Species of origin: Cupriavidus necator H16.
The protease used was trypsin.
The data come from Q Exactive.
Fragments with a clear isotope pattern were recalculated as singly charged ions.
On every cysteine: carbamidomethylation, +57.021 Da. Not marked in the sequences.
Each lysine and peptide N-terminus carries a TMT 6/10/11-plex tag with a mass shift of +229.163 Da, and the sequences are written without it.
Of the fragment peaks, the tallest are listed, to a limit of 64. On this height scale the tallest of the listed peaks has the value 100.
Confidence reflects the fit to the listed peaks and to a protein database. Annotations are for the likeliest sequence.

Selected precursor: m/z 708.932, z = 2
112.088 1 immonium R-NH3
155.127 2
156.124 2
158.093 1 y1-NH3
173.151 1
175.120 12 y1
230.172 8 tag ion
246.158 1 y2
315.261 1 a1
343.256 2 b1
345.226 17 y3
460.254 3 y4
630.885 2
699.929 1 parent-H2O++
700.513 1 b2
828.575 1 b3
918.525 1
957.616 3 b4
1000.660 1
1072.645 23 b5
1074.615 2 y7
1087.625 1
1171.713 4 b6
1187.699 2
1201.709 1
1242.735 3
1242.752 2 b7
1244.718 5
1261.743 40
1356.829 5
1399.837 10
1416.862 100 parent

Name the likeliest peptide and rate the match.
LKQEDVAR
Confidence: 0.99

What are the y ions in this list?
y1, y2, y3, y4 and y7.

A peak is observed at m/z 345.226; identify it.
For m/z 345.226, the assignment is y3: the last 3 residues (VAR), charge 1+.

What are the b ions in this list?
b1, b2, b3, b4, b5, b6 and b7.

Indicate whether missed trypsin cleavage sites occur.
1 skipped, after K2.